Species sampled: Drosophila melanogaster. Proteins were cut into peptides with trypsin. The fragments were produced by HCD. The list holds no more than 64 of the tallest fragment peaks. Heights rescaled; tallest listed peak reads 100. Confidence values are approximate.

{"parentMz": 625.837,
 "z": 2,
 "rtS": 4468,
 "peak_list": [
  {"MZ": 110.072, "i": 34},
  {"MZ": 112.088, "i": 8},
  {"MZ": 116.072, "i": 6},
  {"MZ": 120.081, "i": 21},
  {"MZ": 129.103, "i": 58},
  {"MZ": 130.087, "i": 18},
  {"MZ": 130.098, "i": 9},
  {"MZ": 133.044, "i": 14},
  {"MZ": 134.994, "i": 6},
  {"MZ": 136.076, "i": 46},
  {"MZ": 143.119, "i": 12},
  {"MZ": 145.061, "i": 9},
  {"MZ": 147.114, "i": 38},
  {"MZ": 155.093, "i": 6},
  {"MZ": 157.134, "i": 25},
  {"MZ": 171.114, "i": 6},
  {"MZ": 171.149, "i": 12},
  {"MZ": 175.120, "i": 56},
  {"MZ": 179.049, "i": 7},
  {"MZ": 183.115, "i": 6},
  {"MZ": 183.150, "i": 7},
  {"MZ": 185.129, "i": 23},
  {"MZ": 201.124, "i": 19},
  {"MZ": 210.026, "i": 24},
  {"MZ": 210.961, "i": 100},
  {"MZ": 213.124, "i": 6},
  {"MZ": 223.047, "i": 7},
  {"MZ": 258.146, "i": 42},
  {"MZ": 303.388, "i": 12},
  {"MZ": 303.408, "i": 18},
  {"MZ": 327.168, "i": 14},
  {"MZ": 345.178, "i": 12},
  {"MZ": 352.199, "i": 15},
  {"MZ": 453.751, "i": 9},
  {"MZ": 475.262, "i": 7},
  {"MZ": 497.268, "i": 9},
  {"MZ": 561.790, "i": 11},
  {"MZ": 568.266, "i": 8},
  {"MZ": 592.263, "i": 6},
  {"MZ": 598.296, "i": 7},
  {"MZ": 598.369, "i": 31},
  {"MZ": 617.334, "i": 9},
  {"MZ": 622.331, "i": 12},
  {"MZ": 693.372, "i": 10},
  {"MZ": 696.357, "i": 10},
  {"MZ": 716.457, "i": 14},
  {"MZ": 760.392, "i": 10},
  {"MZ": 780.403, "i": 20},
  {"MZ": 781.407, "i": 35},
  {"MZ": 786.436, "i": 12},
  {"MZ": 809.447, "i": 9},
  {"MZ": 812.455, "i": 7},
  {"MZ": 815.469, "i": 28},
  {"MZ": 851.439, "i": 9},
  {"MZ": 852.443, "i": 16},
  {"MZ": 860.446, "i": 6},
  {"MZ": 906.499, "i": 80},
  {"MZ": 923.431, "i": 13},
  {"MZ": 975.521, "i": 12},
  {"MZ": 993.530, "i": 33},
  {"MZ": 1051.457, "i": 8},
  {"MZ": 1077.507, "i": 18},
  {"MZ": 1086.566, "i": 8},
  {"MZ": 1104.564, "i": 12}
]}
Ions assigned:
y1	147.11
y4	568.27
y5	696.36
y6	809.45
y7	906.50
y7++	453.75
y8	993.53
y8++	497.27
b2	145.06
b3	258.15
b4	345.18
b8	812.46
b9	975.52
b10	1104.56
y1-H2O	129.10
y1-NH3	130.09
b4-H2O	327.17
internal PLKEYE	760.39
immonium Y	136.08
Suggested sequence: SGLSPLKEYEK
Confidence: firm
Mods: none | Share of listed intensity explained: 37% | Cleavages seen: 9 of 10 | From protein: LD23856p (FBgn 33734, Q7K4T8) | Position in protein: 28-38 | Protein's organism: Drosophila melanogaster | Measured neutral mass: 1249.659 Da | Order not fixed by the main ion series: S1-G2